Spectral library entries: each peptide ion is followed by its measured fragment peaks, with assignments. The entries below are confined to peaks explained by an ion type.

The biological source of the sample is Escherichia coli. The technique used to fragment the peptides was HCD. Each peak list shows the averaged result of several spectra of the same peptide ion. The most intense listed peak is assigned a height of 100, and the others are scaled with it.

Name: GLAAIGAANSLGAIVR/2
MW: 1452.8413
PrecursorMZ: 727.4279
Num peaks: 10
143.118 10 a2
175.118 7 y1
515.333 10 y5
715.453 13 y7
829.492 15 y8
900.513 23 y9
971.546 19 y10
1028.584 100 y11
1141.651 17 y12
1212.693 7 y13
Conf.: very high

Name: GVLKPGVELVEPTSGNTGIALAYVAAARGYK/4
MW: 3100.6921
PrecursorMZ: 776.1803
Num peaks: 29
229.118 12 internal VE
242.186 10 a3
383.193 11 internal PGVE
390.735 10 b8++
447.278 11 b9++
496.278 13 internal PGVEL
595.347 13 internal PGVELV
651.424 12 b7
661.023 22 y20+++
665.376 12 y6
736.411 32 y7
780.462 77 b8
835.479 20 y8
848.468 16 y17++
891.979 33 y18++
893.548 85 b9
942.503 19 y19++
982.022 10 y20-H2O++
982.522 17 y20-H2O++ isotope
991.031 100 y20++
992.625 23 b10
998.542 26 y9
1046.552 14 y21-H2O++
1055.552 15 y21++
1069.579 28 y10
1121.659 33 b11
1182.668 17 y11
1253.703 31 y12
1423.809 11 y14
Conf.: very high